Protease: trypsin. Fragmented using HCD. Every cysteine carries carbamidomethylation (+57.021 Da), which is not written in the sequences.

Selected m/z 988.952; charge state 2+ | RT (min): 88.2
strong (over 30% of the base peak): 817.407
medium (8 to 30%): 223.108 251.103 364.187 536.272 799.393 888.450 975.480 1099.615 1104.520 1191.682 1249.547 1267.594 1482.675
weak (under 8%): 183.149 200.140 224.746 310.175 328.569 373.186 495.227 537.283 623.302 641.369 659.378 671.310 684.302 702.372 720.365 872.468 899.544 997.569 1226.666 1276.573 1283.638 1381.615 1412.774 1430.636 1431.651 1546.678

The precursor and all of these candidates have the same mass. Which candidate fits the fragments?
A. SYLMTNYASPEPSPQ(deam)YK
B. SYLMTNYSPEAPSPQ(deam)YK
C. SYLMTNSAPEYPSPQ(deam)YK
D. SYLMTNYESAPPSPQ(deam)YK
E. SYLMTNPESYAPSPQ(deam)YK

D; SYLMTNYESAPPSPQ(deam)YK.

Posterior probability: 0.99
Matched peaks:
m/z 817.407: y7
m/z 251.103: b2
m/z 975.480: y9
m/z 364.187: b3
m/z 1482.675: y13
m/z 536.272: y4
m/z 1104.520: y10
m/z 1267.594: y11
m/z 223.108: a2
m/z 888.450: y8
m/z 799.393: y7-H2O
m/z 720.365: y6
m/z 495.227: b4
m/z 310.175: y2
m/z 623.302: y5
m/z 1381.615: y12